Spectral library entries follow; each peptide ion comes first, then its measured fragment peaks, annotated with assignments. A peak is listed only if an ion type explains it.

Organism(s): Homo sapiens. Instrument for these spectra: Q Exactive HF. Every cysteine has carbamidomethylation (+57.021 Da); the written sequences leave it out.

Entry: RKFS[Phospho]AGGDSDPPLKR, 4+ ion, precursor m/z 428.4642
[513.351,100] <y4>
[305.705,84] <y5 2+>
[257.179,28] <y4 2+>
[502.234,21] <b10-H3PO4 2+>
[401.204,19] <b8-H3PO4 2+>
[175.119,19] <y1>
[610.404,18] <y5>
[416.298,16] <y3>
[120.081,10] <imm. F>
[444.720,8] <b9-H3PO4 2+>
[572.331,8] <b5-H3PO4>
[303.214,7] <y2>
[450.193,7] <b8 2+>
[686.374,7] <b7-H3PO4>
[801.401,6] <b8-H3PO4>
[343.690,6] <b7-H3PO4 2+>
[629.351,6] <b6-H3PO4>
[203.066,6] <int(DS)>
[496.324,6] <y4-NH3>
[285.204,5] <b2>
[501.292,5] <b4-H3PO4>
[432.271,5] <b3>
[230.077,4] <int(GGD)>
[315.180,4] <b6-H3PO4 2+>
[286.670,4] <b5-H3PO4 2+>
[404.277,3] <a3>
[436.292,3] <int(PPLK)>
[551.221,3] <b10 2+>
[115.051,3] <int(GG)>
[173.056,3] <int(GD)>
[112.087,3] <imm. R-NH3>
[185.056,3] <int(DS-H2O)>
[158.092,3] <y1-NH3>
[157.108,3] <y1-H2O>
[286.187,3] <y2-NH3>
[207.634,2] <b3-H2O 2+>
[888.431,2] <b9-H3PO4>
[414.261,2] <b3-H2O>
ID confidence: 99%

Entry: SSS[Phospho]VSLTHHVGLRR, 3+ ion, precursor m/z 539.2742
[588.341,100] <y10 2+>
[175.119,64] <y1>
[488.284,48] <y8 2+>
[110.072,41] <imm. H>
[637.875,38] <y11 2+>
[544.823,30] <y9 2+>
[579.834,27] <y10-NH3 2+>
[437.761,26] <y7 2+>
[579.335,21] <y10-H2O 2+>
[244.092,17] <b3-H3PO4>
[147.076,16] <a2>
[175.072,11] <b2>
ID confidence: 95%

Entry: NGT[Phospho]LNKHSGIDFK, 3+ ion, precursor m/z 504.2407
[294.181,100] <y2>
[129.102,90] <y1-H2O>
[147.113,45] <y1>
[110.072,36] <imm. H>
[120.081,34] <imm. F>
[130.087,24] <y1-NH3>
[666.345,22] <y6>
[670.835,20] <y11 2+ 13C>
[670.334,17] <y11 2+>
[803.406,15] <y7>
[649.846,12] <y12-H3PO4 2+>
[276.171,12] <y2-H2O>
[255.109,12] <b3-H3PO4>
[579.312,10] <y5>
[144.077,10] <a2>
[661.828,9] <y11-H2O 2+ 13C>
[172.072,9] <b2>
[661.328,7] <y11-H2O 2+>
[409.206,7] <y3>
ID confidence: 99%

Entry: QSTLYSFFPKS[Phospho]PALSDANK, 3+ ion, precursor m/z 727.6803
[129.102,100] <y1-H2O>
[120.081,91] <imm. F>
[815.426,76] <y8>
[226.155,56] <int(PK)>
[884.449,49] <y9-H3PO4>
[604.291,36] <y11 2+>
[534.252,33] <y5>
[136.076,30] <imm. Y>
[1109.591,25] <y11-H3PO4>
[413.203,24] <b4-NH3>
[332.194,23] <y3>
[101.071,22] <a1>
[956.450,22] <b8-H2O>
[647.336,22] <y6>
[216.098,21] <b2>
[555.301,20] <y11-H3PO4 2+>
[147.113,18] <y1>
[130.086,18] <y1-NH3>
[794.876,18] <y14 2+>
[809.378,16] <b7-H2O>
[299.135,15] <b3-H2O>
[188.103,15] <a2>
[1012.534,15] <y10-H3PO4>
[447.219,15] <y4>
[261.156,14] <y2>
[1207.569,13] <y11>
[169.097,13] <int(PA)>
[412.218,13] <b4-H2O>
[198.087,13] <b2-H2O>
[575.283,11] <b5-H2O>
[628.835,11] <y12-H3PO4 2+>
[300.119,11] <b3-NH3>
[408.217,10] <y8 2+>
[745.890,10] <y14-H3PO4 2+>
ID confidence: 99%